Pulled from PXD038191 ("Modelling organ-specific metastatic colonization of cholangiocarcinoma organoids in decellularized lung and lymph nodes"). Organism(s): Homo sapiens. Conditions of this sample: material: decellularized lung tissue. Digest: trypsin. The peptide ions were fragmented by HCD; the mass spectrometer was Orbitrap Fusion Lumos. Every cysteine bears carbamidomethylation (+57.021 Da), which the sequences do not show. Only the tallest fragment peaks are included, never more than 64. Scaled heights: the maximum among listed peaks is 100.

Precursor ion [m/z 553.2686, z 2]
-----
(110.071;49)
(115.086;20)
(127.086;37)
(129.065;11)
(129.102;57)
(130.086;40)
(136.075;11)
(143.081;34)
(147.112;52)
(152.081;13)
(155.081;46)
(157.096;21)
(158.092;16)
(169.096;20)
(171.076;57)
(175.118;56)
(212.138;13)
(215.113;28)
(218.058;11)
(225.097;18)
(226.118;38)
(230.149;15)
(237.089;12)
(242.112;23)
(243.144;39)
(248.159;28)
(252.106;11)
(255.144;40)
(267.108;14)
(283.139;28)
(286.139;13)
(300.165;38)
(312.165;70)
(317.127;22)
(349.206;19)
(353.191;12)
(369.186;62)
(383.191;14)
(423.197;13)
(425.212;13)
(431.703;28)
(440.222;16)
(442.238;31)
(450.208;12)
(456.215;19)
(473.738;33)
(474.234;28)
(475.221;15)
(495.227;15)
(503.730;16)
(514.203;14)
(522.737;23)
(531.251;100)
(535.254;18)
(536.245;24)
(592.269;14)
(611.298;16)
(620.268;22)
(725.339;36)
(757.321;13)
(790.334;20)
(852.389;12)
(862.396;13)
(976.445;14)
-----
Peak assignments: y1 147.112, y2 248.159, y3 349.206, y5 611.298, y6 725.339, y7 862.396, y7++ 431.703, y8++ 475.221, y9++ 503.730, b2 157.096, b5 495.227, b7 757.321, y1-NH3 130.086, y2-H2O 230.149, b3-H2O 226.118, a2 129.102, int. HNFD 514.203, imm(H) 110.071
Sequence: VGSHNFDTTK - 0.99
Elemental formula: C47H72N14O17 | Explained intensity: 29% | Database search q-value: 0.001 | Termini: one end was not made by the enzyme